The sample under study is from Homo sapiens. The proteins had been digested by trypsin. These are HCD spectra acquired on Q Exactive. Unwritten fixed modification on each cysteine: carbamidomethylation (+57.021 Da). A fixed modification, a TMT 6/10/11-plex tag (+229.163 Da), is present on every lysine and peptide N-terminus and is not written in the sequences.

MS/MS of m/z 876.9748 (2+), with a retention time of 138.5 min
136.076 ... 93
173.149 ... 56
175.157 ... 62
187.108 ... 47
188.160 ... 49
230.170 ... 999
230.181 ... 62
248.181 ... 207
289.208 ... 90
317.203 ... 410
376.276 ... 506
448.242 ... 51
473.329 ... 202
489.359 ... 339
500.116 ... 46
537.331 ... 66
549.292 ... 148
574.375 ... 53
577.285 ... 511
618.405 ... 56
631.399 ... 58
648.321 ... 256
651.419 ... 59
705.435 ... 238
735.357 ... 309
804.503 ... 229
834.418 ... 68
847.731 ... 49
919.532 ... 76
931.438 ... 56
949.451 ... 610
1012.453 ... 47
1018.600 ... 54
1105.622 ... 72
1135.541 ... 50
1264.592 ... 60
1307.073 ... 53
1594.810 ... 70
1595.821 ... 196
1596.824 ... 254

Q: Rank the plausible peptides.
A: SMEASVDVSELK
Reliability: 99%

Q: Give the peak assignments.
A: 376.276 y1 | 489.359 y2 | 618.405 y3 | 705.435 y4 | 804.503 y5 | 919.532 y6 | 1018.600 y7 | 1105.622 y8 | 317.203 b1 | 448.242 b2 | 577.285 b3 | 648.321 b4 | 735.357 b5 | 834.418 b6 | 949.451 b7 | 1135.541 b9 | 1264.592 b10 | 931.438 b7-H2O | 289.208 a1 | 549.292 a3 | 187.108 internal SV | 230.170 cleaved tag